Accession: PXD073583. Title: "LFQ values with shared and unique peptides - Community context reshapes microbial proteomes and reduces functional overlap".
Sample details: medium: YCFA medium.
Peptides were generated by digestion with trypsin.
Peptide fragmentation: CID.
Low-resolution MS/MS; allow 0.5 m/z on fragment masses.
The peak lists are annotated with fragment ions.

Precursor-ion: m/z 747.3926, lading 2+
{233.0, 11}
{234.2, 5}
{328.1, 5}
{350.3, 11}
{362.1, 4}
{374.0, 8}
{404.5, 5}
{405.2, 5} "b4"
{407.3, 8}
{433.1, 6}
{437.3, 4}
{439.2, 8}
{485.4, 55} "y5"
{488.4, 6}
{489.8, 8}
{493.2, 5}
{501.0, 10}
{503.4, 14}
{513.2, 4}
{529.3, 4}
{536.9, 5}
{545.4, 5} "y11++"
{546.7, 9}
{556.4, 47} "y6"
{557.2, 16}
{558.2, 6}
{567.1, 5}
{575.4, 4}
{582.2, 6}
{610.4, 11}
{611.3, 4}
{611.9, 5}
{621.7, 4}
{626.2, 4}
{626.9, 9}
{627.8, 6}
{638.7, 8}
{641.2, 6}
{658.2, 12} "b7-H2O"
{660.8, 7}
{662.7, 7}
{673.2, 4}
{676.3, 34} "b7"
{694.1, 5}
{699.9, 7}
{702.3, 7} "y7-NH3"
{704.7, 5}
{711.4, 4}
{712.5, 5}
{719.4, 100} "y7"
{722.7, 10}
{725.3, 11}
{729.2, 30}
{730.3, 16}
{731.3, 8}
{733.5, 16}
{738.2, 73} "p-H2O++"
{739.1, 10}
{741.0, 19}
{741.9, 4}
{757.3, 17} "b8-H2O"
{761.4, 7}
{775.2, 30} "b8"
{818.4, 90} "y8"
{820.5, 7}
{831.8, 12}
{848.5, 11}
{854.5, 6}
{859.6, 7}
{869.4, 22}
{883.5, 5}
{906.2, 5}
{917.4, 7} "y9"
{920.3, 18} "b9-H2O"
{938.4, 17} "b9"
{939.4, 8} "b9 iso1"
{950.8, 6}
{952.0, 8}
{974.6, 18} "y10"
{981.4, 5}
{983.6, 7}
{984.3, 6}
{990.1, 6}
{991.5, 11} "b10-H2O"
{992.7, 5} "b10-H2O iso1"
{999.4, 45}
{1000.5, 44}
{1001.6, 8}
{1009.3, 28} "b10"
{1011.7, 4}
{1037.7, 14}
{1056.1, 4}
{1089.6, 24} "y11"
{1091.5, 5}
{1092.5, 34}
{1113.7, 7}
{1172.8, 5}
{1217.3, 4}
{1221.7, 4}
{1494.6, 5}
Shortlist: {"IYGADGVVYAPAAAR": "99%"}
Modified residues: none; Elemental formula: C68H104N18O20; Calculated monoisotopic mass: 1492.7674 Da; Error: +2.2 ppm; Source protein: Formate--tetrahydrofolate ligase (fhs, A0A1M5PPP1); Protein's organism: Butyrivibrio fibrisolvens; Residues the ladder does not order: I1-A4, P11-R15